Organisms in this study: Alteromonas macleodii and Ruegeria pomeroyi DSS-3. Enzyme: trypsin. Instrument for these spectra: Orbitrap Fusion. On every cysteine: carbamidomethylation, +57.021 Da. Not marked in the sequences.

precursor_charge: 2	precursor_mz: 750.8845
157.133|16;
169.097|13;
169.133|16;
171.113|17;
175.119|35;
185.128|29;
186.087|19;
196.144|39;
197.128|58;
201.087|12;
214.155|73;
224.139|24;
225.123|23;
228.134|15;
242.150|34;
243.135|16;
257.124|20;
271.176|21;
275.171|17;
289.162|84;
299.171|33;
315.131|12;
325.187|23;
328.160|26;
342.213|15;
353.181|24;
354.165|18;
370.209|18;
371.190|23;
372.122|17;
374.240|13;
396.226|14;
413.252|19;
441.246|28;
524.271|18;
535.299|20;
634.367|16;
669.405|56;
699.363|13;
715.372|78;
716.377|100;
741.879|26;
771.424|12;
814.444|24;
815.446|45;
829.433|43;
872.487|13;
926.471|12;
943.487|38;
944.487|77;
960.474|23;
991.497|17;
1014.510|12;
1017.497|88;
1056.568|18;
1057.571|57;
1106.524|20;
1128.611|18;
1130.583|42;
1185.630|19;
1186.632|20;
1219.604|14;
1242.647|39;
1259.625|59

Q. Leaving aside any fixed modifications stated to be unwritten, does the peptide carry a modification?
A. No, none to report.

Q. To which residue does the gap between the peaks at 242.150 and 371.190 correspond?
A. For a gap of 129.040, the match is glutamate (E), with residue mass 129.043.

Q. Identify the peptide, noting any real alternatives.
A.
1) QIELGMCPVNAIR - very high

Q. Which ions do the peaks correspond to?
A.
  175.119 y1
  669.405 y6
  829.433 y7
  960.474 y8
  1017.497 y9
  1130.583 y10
  1259.625 y11
  242.150 b2
  371.190 b3
  271.176 y2-NH3
  342.213 y3-NH3
  224.139 b2-H2O
  225.123 b2-NH3
  353.181 b3-H2O
  354.165 b3-NH3
  524.271 b5-NH3
  214.155 a2
  741.879 precursor-H2O++
  299.171 internal NAI